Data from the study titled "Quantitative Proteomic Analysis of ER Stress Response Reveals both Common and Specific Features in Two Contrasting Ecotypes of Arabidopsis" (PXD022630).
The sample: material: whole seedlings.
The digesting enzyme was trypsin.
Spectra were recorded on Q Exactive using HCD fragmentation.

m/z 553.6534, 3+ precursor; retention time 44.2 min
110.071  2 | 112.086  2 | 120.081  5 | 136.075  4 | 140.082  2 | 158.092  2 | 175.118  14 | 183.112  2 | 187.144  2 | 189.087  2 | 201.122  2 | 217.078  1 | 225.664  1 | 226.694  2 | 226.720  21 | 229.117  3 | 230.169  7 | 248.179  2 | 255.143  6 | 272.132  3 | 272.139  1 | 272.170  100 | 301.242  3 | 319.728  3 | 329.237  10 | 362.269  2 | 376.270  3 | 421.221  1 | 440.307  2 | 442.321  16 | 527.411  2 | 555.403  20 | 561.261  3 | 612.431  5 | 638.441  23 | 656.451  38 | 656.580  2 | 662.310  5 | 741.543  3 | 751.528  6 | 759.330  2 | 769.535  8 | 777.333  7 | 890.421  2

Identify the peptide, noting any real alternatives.
[TMT6plex]-VLLTILDTSSDPR
Confidence in the match: almost certain
Next best: -

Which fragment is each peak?
112.086 -> imm(R-NH3), 158.092 -> y1-NH3, 175.118 -> y1, 189.087 -> int. TS, 201.122 -> int. LD-CO, 217.078 -> int. DT, 229.117 -> int. LD, 230.169 -> cleaved tag, 255.143 -> y2-NH3, 272.132 -> y5-H2O^2, 272.170 -> y2, 301.242 -> a1, 329.237 -> b1, 442.321 -> b2, 527.411 -> a3, 555.403 -> b3, 561.261 -> y5, 638.441 -> b4-H2O, 656.451 -> b4, 662.310 -> y6, 741.543 -> a5, 751.528 -> b5-H2O, 769.535 -> b5, 777.333 -> y7, 890.421 -> y8

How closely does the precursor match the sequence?
Theoretical m/z 553.6557; mass error -4.2 ppm.